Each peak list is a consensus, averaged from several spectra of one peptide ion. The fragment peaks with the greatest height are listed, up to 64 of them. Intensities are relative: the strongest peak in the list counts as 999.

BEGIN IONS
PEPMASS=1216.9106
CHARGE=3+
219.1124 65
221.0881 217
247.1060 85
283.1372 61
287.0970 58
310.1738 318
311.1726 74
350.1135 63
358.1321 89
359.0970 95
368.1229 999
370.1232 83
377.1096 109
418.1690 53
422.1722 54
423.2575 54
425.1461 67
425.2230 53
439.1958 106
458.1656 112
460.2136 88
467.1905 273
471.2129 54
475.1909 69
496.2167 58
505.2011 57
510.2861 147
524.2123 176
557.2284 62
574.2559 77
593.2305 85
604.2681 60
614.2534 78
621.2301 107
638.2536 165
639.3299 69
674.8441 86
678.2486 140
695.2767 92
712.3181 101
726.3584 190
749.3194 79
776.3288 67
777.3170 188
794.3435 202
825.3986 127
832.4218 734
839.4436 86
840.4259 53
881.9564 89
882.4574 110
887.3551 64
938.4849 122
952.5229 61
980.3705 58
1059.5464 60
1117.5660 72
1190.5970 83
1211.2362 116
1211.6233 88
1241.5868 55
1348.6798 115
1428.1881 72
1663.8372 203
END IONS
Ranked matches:
- GYM(+15.99)VGNGVC(+57.02)DTVFDGNALVPFAHGMALISESIYK: firm, 99%
Modified residues: oxidation on M3 and carbamidomethylation on C9
Elemental formula: C162H246N40O50S3
Intensity explained: 80%
Bond coverage: 20 of 33
Marked peaks: internal FA (219.1124), b2 (221.0881), internal M(+15.99)V (247.1060), internal DGN (287.0970), y2 (310.1738), y2 13C (311.1726), b3-H2O (350.1135), internal DGNA (358.1321), internal C(+57.02)DT-H2O (359.0970), b3 (368.1229), internal C(+57.02)DT (377.1096), internal M(+15.99)VGN (418.1690), y3 (423.2575), a4 (439.1958), b5-CH4SO (460.2136), b4 (467.1905), a5 (496.2167), y4 (510.2861), b5 (524.2123), b6-CH4SO (574.2559), b6-NH3 (621.2301), b6 (638.2536), y5 (639.3299), y12++ (674.8441), b7-NH3 (678.2486), b7 (695.2767), y6 (726.3584), b8-H2O (776.3288), b8-NH3 (777.3170), b8 (794.3435), y15++ (832.4218), y7 (839.4436), y16++ (881.9564), y16++ 13C (882.4574), y8 (952.5229), y20++ (1059.5464), y22++ (1190.5970), prec-NH3+++ (1211.2362), y11 (1211.6233), y12 (1348.6798), y26++ (1428.1881), y15 (1663.8372)

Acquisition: The material is from Zea mays. How were the ions fragmented? By CID.